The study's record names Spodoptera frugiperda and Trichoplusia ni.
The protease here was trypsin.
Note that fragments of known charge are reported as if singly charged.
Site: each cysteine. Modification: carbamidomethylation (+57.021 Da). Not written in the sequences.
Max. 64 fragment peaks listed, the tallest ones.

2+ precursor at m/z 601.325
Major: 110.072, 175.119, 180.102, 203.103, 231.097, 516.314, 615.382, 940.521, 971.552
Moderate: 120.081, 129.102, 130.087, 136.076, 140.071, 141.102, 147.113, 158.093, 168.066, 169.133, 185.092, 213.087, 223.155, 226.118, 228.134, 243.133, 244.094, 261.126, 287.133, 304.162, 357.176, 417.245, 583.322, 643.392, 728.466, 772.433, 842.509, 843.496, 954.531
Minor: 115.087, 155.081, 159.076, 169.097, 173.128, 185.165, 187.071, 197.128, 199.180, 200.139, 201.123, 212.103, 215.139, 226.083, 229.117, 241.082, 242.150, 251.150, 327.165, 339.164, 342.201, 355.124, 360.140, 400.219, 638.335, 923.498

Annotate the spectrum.
175.119 (y1), 304.162 (y2), 417.245 (y3), 516.314 (y4), 615.382 (y5), 728.466 (y6), 842.509 (y7), 971.552 (y8), 231.097 (b2), 360.140 (b3), 158.093 (y1-NH3), 287.133 (y2-NH3), 400.219 (y3-NH3), 954.531 (y8-NH3), 213.087 (b2-H2O), 203.103 (a2), 200.139 (int. NL-CO), 215.139 (int. IE-CO), 226.083 (int. EN-H2O), 228.134 (int. NL), 243.133 (int. IE), 244.094 (int. EN), 339.164 (int. ENL-H2O), 342.201 (int. VIE), 357.176 (int. ENL)

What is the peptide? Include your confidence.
{"TEENLVVIER": 0.99}